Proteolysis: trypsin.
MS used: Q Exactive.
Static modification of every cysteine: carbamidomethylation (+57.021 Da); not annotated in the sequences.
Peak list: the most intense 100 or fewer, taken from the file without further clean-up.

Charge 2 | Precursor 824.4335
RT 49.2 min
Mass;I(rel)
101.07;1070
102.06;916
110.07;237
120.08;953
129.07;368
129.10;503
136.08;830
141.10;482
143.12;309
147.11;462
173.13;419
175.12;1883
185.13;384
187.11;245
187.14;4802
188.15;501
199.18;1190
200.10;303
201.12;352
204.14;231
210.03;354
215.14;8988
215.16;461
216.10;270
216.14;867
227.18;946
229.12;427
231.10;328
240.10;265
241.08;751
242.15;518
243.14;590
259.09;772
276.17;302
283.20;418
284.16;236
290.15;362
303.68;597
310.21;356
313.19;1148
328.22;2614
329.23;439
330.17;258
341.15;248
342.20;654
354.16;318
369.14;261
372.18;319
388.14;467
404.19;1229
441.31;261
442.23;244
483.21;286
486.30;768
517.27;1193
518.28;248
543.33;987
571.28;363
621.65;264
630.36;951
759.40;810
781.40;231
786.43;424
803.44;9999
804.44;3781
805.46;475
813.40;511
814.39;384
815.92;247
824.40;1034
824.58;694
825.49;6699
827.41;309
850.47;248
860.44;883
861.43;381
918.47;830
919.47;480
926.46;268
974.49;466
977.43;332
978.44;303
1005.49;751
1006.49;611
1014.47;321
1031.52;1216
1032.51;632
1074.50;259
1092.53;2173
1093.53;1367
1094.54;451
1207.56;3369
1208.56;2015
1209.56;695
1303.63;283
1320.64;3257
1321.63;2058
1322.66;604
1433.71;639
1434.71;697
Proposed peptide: TLILDSSDPYGPLTR
Reliability: 99%
Modifications: none
Elemental formula: C73H118N18O25
Calculated monoisotopic mass: 1646.8516 Da
Bond coverage: 11 of 14
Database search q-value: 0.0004
Observed mass: 1646.852 Da
Peak annotations: y7+ at 803.44; b2+ at 215.14; a2+ at 187.14; y7+ M+1 at 804.44; y11+ at 1207.56; y12+ at 1320.64; b3+ at 328.22; y10+ at 1092.53; y11+ M+1 at 1208.56; y1+ at 175.12; y10+ M+1 at 1093.53; internal-LI-CO at 199.18; y5+ at 543.33; internal-LI at 227.18; b2+ M+1 at 216.14; imm Y at 136.08; y8+ at 918.47; y4+ at 486.30; y9+ at 1005.49; y11+ M+2 at 1209.56; internal-ILD at 342.20; y9+ M+1 at 1006.49; a2+ M+1 at 188.15; y8+ M+1 at 919.47; y10+ M+2 at 1094.54; b3+ M+1 at 329.23; internal-LD at 229.12; b3-H2O+ at 310.21; internal-LD-CO at 201.12; b8-H2O+ at 827.41; y2+ at 276.17; y12-NH3+ at 1303.63; b4+ at 441.31; p-NH3++ at 815.92